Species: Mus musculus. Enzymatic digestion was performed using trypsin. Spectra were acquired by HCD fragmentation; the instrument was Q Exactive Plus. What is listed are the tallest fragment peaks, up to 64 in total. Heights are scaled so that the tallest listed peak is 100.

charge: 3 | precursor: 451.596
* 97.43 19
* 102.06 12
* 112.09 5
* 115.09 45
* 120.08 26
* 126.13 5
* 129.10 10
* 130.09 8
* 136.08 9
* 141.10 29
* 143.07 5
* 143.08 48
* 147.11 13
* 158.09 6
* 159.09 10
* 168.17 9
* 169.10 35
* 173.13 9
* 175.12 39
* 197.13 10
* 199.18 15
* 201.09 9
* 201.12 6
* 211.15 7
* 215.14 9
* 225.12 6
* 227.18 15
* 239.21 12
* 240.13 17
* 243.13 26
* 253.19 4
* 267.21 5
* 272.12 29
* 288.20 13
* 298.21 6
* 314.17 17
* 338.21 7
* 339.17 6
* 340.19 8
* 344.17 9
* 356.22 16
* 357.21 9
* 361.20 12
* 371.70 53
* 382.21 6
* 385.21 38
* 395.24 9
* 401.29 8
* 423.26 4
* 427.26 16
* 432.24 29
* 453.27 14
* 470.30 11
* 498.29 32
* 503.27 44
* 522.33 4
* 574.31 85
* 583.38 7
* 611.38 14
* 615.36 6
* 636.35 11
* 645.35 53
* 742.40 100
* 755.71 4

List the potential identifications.
AAELLLPAAAAWR (0.99)

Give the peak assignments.
175.12: y(1), 361.20: y(2), 432.24: y(3), 503.27: y(4), 574.31: y(5), 645.35: y(6), 742.40: y(7), 371.70: y(7) 2+, 143.08: b(2), 272.12: b(3), 385.21: b(4), 498.29: b(5), 611.38: b(6), 158.09: y(1)-NH3, 344.17: y(2)-NH3, 115.09: a(2), 357.21: a(4), 470.30: a(5), 583.38: a(6), 141.10: internal-PA-CO, 169.10: internal-PA, 199.18: internal-LL-CO, 201.09: internal-AE, 211.15: internal-LP, 215.14: internal-EL-CO, 225.12: internal-EL-H2O, 227.18: internal-LL, 240.13: internal-PAA, 243.13: internal-EL, 314.17: internal-AEL, 338.21: internal-ELL-H2O, 356.22: internal-ELL, 382.21: internal-PAAAA, 427.26: internal-AELL, 102.06: E immonium, 112.09: R-NH3 immonium, 159.09: W immonium

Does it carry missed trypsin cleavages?
Missed cleavages: none.